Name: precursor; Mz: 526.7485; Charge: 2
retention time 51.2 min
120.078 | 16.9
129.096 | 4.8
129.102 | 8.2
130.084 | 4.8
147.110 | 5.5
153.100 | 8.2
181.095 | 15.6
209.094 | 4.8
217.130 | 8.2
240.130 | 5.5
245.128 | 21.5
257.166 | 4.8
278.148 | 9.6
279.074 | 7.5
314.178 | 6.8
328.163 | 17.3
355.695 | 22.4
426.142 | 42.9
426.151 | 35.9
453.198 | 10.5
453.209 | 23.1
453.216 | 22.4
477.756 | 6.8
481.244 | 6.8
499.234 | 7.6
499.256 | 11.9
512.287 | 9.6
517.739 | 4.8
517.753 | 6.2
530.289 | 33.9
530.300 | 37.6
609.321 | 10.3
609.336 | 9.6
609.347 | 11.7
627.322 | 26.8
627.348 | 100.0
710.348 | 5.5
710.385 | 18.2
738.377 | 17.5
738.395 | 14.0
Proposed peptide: FPT(ph)PPGTQK [99%]
Mods: phosphorylation on T3
Elemental formula: C45H70N11O16P
Calculated mass: 1051.4740 Da
Error: +8.1 ppm
Bonds covered: 4 of 8
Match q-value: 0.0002
Species: Chlamydomonas reinhardtii
Annotated peaks: 627.348: y6 | 426.142: b3 | 530.289: y5 | 453.209: y8²⁺ | 355.695: y7-H3PO4²⁺ | 245.128: b2 | 710.385: y7-H3PO4 | 328.163: b3-H3PO4 | 120.078: Imm-F | 609.336: y6-H2O | 512.287: y5-H2O | 129.102: y1-H2O | 217.130: a2 | 279.074: internal PT(ph) | 314.178: y6²⁺ | 477.756: precursor-H3PO4²⁺ | 130.084: y1-NH3 | 517.739: precursor-H2O²⁺

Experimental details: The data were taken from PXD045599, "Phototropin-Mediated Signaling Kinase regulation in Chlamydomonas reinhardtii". The sample was taken from Chlamydomonas reinhardtii. The sample was digested using trypsin. Analysis was carried out on TripleTOF 5600.